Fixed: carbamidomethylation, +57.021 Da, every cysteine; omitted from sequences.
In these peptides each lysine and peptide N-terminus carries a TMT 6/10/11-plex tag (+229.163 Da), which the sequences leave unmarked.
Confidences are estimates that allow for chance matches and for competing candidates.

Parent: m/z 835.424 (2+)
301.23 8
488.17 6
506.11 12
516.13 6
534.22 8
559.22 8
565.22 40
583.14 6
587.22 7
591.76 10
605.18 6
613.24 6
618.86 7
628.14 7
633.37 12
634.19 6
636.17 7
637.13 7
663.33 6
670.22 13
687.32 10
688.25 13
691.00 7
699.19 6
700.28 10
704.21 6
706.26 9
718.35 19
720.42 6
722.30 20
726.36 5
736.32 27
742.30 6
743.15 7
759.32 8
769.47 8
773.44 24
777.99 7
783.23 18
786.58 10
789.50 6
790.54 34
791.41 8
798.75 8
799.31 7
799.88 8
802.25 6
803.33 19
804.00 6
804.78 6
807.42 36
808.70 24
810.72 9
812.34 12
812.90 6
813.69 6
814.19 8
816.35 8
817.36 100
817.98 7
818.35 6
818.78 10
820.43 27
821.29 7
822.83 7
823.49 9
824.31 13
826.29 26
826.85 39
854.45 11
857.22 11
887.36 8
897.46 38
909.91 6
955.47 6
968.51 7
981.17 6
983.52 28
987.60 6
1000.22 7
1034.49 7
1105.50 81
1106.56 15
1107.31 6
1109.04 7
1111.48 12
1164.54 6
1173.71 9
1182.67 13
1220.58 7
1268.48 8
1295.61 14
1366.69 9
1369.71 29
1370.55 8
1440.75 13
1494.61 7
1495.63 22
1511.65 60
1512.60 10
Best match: GYDAFAEQALAER (secure)
Mods: only the fixed ones; Molecular formula: C71[13C]4H113N18[15N]O24; Bond coverage: 11 of 12; Source protein: Replication restart protein PriA (priA, P17888); Location: 613-625; Residues the ladder does not order: G1-Y2
Ions assigned: 1105.50 is y10 | 565.22 is b3 | 826.85 is prec-18^2+ | 983.52 is b7 | 1495.63 is b12 | 783.23 is b5 | 1106.56 is y10 isotope | 1295.61 is b10 | 1111.48 is b8 | 854.45 is b6 | 687.32 is y6 | 1366.69 is b11 | 816.35 is y7 | 887.36 is y8 | 559.22 is y5 | 1220.58 is y11 | 799.31 is y7-17 | 1034.49 is y9 | 636.17 is b4 | 1164.54 is b9-18 | 488.17 is y4 | 955.47 is a7

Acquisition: The analysed material came from Escherichia coli. Recorded for this sample: strain: DH5-alpha; material: cell lysate digest; medium: LB broth. Cleaved with trypsin. Precursors were fragmented using CID; instrument: Orbitrap Fusion. The fragment scans are low resolution (about ±0.5 m/z).